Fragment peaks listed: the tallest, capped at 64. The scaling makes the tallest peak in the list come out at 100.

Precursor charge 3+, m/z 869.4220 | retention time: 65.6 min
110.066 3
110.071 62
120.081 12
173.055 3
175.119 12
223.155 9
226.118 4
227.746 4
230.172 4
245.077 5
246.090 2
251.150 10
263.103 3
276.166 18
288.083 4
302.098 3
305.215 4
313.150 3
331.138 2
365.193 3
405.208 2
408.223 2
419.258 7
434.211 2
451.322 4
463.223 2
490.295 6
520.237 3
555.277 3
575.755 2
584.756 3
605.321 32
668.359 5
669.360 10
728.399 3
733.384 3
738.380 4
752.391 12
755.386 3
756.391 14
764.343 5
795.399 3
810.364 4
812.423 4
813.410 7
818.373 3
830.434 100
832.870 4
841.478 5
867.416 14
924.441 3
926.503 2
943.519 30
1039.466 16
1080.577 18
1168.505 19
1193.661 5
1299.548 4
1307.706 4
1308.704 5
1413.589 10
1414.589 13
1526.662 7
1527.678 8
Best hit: [TMTpro]-NADFDGDEMNLHLPQSLETR (prob. 0.99)
Molecular formula: C104[13C]7H173N29[15N]2O39S | Precursor mass error: +1.5 ppm | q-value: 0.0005 | Protein match: DNA-directed RNA polymerase II subunit RPB1 (POLR2A, P24928) | Measured neutral mass: 2605.244 Da | Residues the ladder does not order: Q15-L17
Fragment annotation:
y_7: 830.434
immonium H: 110.071
b_3: 605.321
y_8: 943.519
b_8: 1168.505
y_9: 1080.577
y_2: 276.166
b_7: 1039.466
b_5: 867.416
b_10+i: 1414.589
b_4: 752.391
y_1: 175.119
immonium F: 120.081
LH internal: 251.150
b_10: 1413.589
LH-CO internal: 223.155
b_11+i: 1527.678
b_1: 419.258
y_7-NH3: 813.410
b_11: 1526.662
b_2: 490.295
y_11+i: 1308.704
y_10: 1193.661
DE internal: 245.077
b_9: 1299.548
y_7-H2O: 812.423
cleaved tag: 305.215
PQ internal: 226.118
DGD internal: 288.083
y_11: 1307.706
PQS internal: 313.150
NLH internal: 365.193
b_6: 924.441
PQSLE internal: 555.277
y_6: 733.384
DF internal: 263.103
DG internal: 173.055
GDE internal: 302.098
MN internal: 246.090
y_3: 405.208

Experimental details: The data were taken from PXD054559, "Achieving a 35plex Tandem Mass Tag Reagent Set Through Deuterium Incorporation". Sample origin: Homo sapiens. The sample: material: cells. enzyme=trypsin. For these spectra the fragmentation method was HCD.